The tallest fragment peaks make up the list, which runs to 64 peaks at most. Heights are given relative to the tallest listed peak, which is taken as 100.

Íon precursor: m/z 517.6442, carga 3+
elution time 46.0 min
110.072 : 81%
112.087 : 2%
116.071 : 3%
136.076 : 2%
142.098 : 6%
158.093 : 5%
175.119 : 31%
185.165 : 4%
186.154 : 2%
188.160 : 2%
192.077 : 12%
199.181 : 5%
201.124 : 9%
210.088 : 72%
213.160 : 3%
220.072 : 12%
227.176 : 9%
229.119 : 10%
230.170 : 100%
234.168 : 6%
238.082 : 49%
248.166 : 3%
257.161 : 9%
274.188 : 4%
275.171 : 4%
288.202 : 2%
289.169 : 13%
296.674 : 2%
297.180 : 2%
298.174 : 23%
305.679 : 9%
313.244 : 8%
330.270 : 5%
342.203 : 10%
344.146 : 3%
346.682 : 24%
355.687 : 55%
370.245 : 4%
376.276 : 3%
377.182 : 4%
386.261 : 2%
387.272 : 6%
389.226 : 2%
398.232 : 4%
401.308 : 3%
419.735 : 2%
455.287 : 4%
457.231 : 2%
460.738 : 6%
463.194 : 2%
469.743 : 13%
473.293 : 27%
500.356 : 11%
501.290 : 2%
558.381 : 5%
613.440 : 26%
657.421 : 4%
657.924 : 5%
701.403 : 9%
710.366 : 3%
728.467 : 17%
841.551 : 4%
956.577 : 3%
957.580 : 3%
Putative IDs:
* [TMT6plex]-HK[Succinyl]DIDILIVR | 0.85
Modified residues: a TMT 6/10/11-plex tag on the N-terminus and succinylation on K2; Elemental formula: C67[13C]4H120N17[15N]O20; Monoisotopic mass: 1549.9031 Da; Mass error: +5.0 ppm; Intensity explained: 65%; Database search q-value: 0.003; Species: Mus musculus; Order not shown by the fragments: H1-K2
Annotated peaks:
- intact tag, 230.17
- Imm-H, 110.07
- b3++, 355.69
- y1+, 175.12
- y5+, 613.44
- b3-H2O++, 346.68
- b2++, 298.17
- y6+, 728.47
- b2-H2O++, 289.17
- b5++, 469.74
- y4+, 500.36
- IDI internal, 342.20
- DI internal, 229.12
- DI-CO internal, 201.12
- y2-NH3+, 257.16
- IL internal, 227.18
- b5-H2O++, 460.74
- y3+, 387.27
- IL-CO internal, 199.18
- y1-NH3+, 158.09
- y2+, 274.19
- y7+, 841.55
- IV-CO internal, 185.17
- IDIL internal, 455.29
- y3-NH3+, 370.25
- IV internal, 213.16
- b3+, 710.37
- y8+ 13C, 957.58
- K[Succinyl]D internal, 344.15
- y8+, 956.58
- K[Succinyl]DI internal, 457.23
- Imm-R-NH3, 112.09

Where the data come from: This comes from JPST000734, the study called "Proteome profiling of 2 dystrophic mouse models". Material from Mus musculus was analysed. Experimental condition: strain: C57BL/6 background; material: tibialis anterior muscle; health: mixed: healthy and Duchenne muscular dystrophy models; time: 16 weeks of age; multiplexed genotypes: wild type, mdx, mdx52 (3 mice each); fraction: IEF fraction 47. Protease: trypsin. MS2 spectra: HCD, acquired on Q Exactive.